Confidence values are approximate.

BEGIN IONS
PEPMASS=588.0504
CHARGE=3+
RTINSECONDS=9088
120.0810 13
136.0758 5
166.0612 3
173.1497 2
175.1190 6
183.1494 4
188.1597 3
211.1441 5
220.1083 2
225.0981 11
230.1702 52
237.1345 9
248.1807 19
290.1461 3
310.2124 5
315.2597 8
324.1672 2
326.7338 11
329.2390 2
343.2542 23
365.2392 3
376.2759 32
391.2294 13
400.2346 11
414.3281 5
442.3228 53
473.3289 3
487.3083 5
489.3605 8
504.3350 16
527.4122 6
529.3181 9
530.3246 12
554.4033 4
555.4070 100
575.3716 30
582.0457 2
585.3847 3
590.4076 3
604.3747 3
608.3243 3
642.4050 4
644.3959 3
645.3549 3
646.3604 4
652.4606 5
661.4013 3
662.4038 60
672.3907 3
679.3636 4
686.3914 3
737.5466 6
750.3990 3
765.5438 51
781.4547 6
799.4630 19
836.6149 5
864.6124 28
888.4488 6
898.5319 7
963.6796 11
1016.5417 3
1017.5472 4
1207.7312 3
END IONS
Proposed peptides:
1. [+229.1629]-LVIPLVVHSAQK[+229.1629], almost certain
Modifications: a TMT 6/10/11-plex tag on the N-terminus and a TMT 6/10/11-plex tag on K12
Molecular formula: C77[13C]8H146N18[15N]2O19
Matched intensity: 80%
Protein: Telomere-associated protein RIF1 (RIF1, Q5UIP0)
Residues: 187-198
Organism: Homo sapiens
Order not fixed by the main ion series: none
Fragment ions: 376.2759 y1; 504.3350 y2; 575.3716 y3; 662.4038 y4; 799.4630 y5; 400.2346 y5++; 898.5319 y6; 1207.7312 y9; 604.3747 y9++; 343.2542 b1; 442.3228 b2; 555.4070 b3; 652.4606 b4; 765.5438 b5; 864.6124 b6; 963.6796 b7; 487.3083 y2-NH3; 644.3959 y4-H2O; 781.4547 y5-H2O; 391.2294 y5-H2O++; 585.3847 b9-H2O++; 315.2597 a1; 414.3281 a2; 527.4122 a3; 737.5466 a5; 836.6149 a6; 582.0457 parent-H2O+++; 183.1494 internal-IP-CO; 211.1441 internal-IP; 225.0981 internal-HS; 237.1345 internal-VH; 310.2124 internal-VIP; 324.1672 internal-VHS; 230.1702 cleaved tag

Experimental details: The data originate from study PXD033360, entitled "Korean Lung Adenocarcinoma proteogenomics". Source organism: Homo sapiens. Sample conditions: material: lung tissue; clinical group: never-smoker lung adenocarcinoma without EGFR or ALK alteration; extract: tryptic peptides, high-pH reversed-phase fraction, global proteome; fraction: 11. Proteolysis: trypsin. Spectra were recorded on Q Exactive using HCD fragmentation.